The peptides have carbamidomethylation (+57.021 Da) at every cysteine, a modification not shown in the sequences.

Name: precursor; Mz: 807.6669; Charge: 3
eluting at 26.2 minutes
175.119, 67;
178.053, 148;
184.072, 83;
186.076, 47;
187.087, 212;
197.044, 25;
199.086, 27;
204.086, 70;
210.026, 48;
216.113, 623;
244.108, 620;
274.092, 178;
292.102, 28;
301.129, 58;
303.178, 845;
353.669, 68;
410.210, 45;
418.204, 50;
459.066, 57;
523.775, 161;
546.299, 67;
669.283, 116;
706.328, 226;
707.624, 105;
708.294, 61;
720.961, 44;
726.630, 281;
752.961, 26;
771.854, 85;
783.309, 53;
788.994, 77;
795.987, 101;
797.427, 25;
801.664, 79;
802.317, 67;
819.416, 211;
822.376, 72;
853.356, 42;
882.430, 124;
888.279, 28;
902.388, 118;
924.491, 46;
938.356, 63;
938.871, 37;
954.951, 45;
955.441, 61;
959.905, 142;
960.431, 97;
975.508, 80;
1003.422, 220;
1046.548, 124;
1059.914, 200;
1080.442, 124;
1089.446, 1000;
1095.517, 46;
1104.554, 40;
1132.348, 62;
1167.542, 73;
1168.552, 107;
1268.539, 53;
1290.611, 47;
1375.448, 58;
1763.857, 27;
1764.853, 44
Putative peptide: GWGN[Deamidated]SDCTHDEDAGVICKDQR (firm, 99%)
PTMs: deamidation on N4; Elemental formula: C96H145N31O39S2; Monoisotopic mass: 2419.9757 Da; Backbone bonds with an ion: 16 of 20; From protein: Lysyl oxidase homolog 3 (LOXL3, P58215); Species: Homo sapiens; Order not shown by the fragments: G1-W2, H9-D10, E11-D12, G14-V15
Assignments:
175.119, 67 = y1;
178.053, 148 = unknown;
184.072, 83 = unknown;
186.076, 47 = unknown;
187.087, 212 = unknown;
197.044, 25 = unknown;
199.086, 27 = unknown;
204.086, 70 = unknown;
210.026, 48 = unknown;
216.113, 623 = a2;
244.108, 620 = b2;
274.092, 178 = unknown;
292.102, 28 = unknown;
301.129, 58 = b3;
303.178, 845 = y2;
353.669, 68 = y5^2+;
410.210, 45 = y6^2+;
418.204, 50 = y3;
459.066, 57 = unknown;
523.775, 161 = y9^2+;
546.299, 67 = y4;
669.283, 116 = unknown;
706.328, 226 = y5;
707.624, 105 = y18^3+;
708.294, 61 = unknown;
720.961, 44 = unknown;
726.630, 281 = y19^3+;
752.961, 26 = unknown;
771.854, 85 = y13^2+;
783.309, 53 = unknown;
788.994, 77 = unknown;
795.987, 101 = unknown;
797.427, 25 = unknown;
801.664, 79 = precursor-H2O^3+;
802.317, 67 = unknown;
819.416, 211 = y6;
822.376, 72 = y14^2+;
853.356, 42 = unknown;
882.430, 124 = unknown;
888.279, 28 = unknown;
902.388, 118 = y15^2+;
924.491, 46 = unknown;
938.356, 63 = b17^2+;
938.871, 37 = unknown;
954.951, 45 = unknown;
955.441, 61 = unknown;
959.905, 142 = y16^2+;
960.431, 97 = unknown;
975.508, 80 = y8;
1003.422, 220 = y17^2+;
1046.548, 124 = y9;
1059.914, 200 = b19^2+;
1080.442, 124 = y19-H2O^2+;
1089.446, 1000 = y19^2+;
1095.517, 46 = unknown;
1104.554, 40 = unknown;
1132.348, 62 = unknown;
1167.542, 73 = unknown;
1168.552, 107 = unknown;
1268.539, 53 = unknown;
1290.611, 47 = y11;
1375.448, 58 = b12;
1763.857, 27 = unknown;
1764.853, 44 = unknown

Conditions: The sample originates from Homo sapiens. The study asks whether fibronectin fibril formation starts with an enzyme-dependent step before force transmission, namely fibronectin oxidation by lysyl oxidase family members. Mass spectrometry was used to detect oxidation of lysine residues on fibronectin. Digestion: trypsin. Method used for fragmentation: HCD.